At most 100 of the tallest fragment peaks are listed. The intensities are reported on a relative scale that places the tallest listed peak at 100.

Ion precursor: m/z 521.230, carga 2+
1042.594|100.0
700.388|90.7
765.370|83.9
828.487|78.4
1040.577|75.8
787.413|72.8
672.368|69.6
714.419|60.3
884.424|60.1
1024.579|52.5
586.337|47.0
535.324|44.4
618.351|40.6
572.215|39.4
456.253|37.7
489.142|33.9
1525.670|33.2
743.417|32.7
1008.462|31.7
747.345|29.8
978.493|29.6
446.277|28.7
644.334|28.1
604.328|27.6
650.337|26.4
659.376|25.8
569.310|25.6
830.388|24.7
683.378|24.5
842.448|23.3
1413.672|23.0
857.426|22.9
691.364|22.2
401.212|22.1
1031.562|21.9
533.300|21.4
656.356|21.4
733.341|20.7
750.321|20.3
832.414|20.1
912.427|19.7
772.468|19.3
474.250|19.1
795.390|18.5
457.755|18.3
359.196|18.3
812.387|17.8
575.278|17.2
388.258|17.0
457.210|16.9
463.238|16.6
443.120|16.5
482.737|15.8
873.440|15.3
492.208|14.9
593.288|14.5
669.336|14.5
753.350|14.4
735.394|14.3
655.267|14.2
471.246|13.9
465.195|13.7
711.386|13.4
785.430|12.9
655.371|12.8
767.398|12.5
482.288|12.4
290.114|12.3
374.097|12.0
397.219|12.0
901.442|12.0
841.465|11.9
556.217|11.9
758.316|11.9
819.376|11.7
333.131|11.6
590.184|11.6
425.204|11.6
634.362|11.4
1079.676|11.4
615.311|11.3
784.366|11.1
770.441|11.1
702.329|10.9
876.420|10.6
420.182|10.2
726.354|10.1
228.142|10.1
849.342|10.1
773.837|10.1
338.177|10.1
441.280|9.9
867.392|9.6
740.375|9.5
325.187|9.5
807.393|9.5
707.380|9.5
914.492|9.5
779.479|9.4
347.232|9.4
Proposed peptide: EM[Oxidation]DDFLQK - 90%
PTMs: oxidation on M2 | Calculated monoisotopic mass: 1040.4485 Da | Cleavages seen: 4 of 7 | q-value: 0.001 | Protein: Phosphomannomutase 2 (PMM2, O15305) | Measured neutral mass: 1040.445 Da
Explained peaks: y3 388.258, y4 535.324, y6 765.370, y7 912.427, b3-H2O 374.097

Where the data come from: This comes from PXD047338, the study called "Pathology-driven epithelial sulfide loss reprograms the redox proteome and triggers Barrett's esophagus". The sample derives from Homo sapiens. Conditions of this sample: material: esophageal biopsy. Digested with trypsin. MS instrument: timsTOF Pro 2.